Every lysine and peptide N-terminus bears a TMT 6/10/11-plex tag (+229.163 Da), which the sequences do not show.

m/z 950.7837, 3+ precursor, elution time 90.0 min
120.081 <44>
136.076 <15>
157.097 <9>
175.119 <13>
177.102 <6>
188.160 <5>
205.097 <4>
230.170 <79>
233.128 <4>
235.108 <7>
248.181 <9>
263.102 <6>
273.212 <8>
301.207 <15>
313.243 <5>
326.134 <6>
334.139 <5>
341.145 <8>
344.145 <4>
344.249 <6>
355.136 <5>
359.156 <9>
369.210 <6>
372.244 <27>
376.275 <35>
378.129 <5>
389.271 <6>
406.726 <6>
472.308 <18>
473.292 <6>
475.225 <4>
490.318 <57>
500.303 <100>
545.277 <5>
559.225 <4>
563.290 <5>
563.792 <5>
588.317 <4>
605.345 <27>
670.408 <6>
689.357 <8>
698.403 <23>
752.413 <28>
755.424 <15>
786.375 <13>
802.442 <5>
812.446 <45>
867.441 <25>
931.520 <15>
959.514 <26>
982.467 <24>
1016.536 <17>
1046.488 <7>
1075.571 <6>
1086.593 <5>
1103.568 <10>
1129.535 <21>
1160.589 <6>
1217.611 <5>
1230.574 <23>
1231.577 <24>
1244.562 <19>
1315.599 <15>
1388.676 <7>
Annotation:
mz,ion
376.275,y1
490.318,y2
605.345,y3
752.413,y4
867.441,y5
982.467,y6
1129.535,y7
1244.562,y8
1315.599,y9
301.207,b1
372.244,b2
500.303,b3
698.403,b5
755.424,b6
812.446,b7
959.514,b8
1016.536,b9
1103.568,b10
1160.589,b11
1217.611,b12
1388.676,b15
473.292,y2-NH3
588.317,y3-NH3
273.212,a1
344.249,a2
472.308,a3
670.408,a5
931.520,a8
1075.571,a10
177.102,int. GF-CO
205.097,int. GF
235.108,int. DF-CO
263.102,int. DF
334.139,int. FAD
378.129,int. DFD
120.081,immonium F
230.170,cleaved tag
Best match: AAQPTGGFGSGGGGGFADFDDFDNK
ID confidence: very high, 99%
Modifications: only the fixed ones
Molecular formula: C120[13C]8H182N30[15N]2O42
Monoisotopic mass: 2849.3298 Da
Precursor mass error: -0.2 ppm
Share of listed intensity explained: 78%
Taxon: Drosophila melanogaster
Neutral mass: 2849.329 Da

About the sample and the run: The origin of the sample is Drosophila melanogaster. Conditions of this sample: run type: fraction series; strain: w1118; material: thorax (skeletal muscle), male; mixed conditions: age 1 week and 8 weeks; fraction: 11. Enzymatic digestion was performed using trypsin. Mass spectrometer Orbitrap Fusion, fragmentation HCD.